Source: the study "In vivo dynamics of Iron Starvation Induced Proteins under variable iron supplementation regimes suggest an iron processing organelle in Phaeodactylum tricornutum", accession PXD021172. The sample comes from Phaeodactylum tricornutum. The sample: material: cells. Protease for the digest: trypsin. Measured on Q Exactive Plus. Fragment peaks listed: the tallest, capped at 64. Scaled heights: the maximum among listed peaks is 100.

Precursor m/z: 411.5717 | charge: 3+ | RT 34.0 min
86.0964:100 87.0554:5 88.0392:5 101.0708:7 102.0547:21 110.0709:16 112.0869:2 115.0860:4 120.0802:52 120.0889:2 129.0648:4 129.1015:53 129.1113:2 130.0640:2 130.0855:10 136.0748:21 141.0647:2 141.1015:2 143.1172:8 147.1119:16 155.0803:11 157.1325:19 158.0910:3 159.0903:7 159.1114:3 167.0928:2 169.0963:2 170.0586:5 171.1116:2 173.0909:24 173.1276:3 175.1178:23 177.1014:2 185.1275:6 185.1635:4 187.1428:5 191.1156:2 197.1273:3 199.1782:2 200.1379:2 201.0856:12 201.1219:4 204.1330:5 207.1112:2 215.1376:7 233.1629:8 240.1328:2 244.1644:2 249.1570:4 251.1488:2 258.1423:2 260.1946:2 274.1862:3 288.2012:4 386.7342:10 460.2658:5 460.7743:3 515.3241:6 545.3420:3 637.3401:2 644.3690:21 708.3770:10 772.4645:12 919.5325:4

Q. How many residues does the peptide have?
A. Peptide length = 10 residues.

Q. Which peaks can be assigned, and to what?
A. {"175.1178": "y1", "274.1862": "y2", "515.3241": "y4", "644.3690": "y5", "772.4645": "y6", "386.7342": "y6++", "919.5325": "y7", "460.2658": "y7++", "201.0856": "b2", "158.0910": "y1-NH3", "173.0909": "a2", "240.1328": "internal KE-H2O", "258.1423": "internal KE", "86.0964": "immonium L/I", "101.0708": "immonium Q", "102.0547": "immonium E", "112.0869": "immonium R-NH3", "120.0802": "immonium F", "129.1113": "immonium R"}

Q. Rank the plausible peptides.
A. AELFKEQLVR 0.99

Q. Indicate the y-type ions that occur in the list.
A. y1, y2, y4, y5, y6 and y7.